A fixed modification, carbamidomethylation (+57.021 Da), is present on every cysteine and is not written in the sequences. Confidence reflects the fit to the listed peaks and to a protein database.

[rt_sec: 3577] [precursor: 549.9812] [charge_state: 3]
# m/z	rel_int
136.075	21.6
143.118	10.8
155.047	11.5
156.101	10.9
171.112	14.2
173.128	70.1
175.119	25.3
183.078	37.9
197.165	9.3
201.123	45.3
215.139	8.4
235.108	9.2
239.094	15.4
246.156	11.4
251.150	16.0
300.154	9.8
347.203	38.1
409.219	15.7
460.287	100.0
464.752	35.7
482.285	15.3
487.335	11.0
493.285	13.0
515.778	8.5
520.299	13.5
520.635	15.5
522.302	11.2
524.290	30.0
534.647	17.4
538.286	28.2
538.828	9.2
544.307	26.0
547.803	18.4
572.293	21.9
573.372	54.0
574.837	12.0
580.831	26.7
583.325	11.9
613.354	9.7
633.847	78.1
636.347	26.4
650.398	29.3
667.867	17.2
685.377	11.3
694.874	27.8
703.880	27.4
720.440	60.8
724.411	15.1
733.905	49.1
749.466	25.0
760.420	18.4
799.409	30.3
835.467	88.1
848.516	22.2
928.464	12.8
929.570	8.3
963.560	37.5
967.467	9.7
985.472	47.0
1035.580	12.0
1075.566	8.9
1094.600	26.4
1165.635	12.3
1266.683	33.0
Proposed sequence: K(lac)IEEIKDFLLTAR
Reliability: 75%
Other contenders: none
Fragment assignments:
y4: 460.29
y7: 835.47
a1: 173.13
y6: 720.44
y5: 573.37
y3: 347.20
y8: 963.56
b7^2: 464.75
b8^2: 538.29
parent-NH3^3: 544.31
y1: 175.12
b4: 572.29
y11^2: 667.87
y8^2: 482.29
y12^2: 724.41
y2: 246.16
b5: 685.38
y9^2: 538.83
b8: 1075.57
internal LT: 215.14

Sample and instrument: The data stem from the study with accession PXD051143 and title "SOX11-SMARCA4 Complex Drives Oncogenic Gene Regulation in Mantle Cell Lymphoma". Species sampled: Homo sapiens. Digestion: trypsin. The instrument in this experiment was Orbitrap Fusion Lumos; ions were fragmented by HCD.